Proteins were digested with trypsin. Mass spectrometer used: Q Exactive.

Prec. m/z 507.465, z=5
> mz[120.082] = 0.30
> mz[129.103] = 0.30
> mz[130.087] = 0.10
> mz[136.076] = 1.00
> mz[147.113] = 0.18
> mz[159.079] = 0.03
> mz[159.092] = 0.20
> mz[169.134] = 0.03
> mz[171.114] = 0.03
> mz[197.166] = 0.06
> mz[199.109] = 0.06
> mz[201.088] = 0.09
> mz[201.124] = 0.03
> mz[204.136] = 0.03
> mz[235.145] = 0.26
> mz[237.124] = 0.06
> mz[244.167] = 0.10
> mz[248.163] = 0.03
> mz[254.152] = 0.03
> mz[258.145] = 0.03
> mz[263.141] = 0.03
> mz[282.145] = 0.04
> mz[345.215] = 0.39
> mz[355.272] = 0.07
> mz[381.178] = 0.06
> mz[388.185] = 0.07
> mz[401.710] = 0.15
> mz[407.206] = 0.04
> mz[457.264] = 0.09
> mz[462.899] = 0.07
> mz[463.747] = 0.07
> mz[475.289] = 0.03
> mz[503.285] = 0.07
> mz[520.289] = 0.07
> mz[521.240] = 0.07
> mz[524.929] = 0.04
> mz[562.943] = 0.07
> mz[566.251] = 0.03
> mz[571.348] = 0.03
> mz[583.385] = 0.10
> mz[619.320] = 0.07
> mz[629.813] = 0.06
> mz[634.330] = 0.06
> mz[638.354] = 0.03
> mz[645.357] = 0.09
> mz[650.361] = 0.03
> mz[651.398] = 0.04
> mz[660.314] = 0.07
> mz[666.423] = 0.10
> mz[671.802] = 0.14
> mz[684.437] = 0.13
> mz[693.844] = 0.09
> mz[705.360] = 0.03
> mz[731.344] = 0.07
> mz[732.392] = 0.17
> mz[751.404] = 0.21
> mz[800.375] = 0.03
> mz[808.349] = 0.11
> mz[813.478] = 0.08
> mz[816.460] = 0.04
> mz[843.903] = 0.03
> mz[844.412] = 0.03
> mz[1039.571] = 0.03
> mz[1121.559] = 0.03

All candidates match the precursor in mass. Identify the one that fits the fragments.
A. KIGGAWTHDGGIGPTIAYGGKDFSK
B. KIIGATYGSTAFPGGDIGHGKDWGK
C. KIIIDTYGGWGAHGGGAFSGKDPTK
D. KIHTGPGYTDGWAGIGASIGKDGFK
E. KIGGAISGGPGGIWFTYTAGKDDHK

Candidate C, KIIIDTYGGWGAHGGGAFSGKDPTK. Counting the matched b and y ions gives 1 for A, 4 for B, 15 for C, 2 for D and 1 for E.

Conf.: almost certain, 99%
Assignments: 120.082 immonium F | 129.103 y1-H2O | 130.087 y1-NH3 | 136.076 immonium Y | 147.113 y1 | 159.092 immonium W | 169.134 b3-H2O++ | 171.114 int PT-CO | 199.109 int PT | 248.163 y2 | 345.215 y3 | 355.272 b3 | 388.185 int SGKD | 462.899 y15+++ | 524.929 y16+++ | 562.943 y18+++ | 583.385 b5 | 629.813 y13++ | 645.357 y6 | 666.423 b6-H2O | 684.437 b6 | 693.844 y15++ | 732.392 y7 | 843.903 y18++ | 844.412 y18++ isotope | 1121.559 y12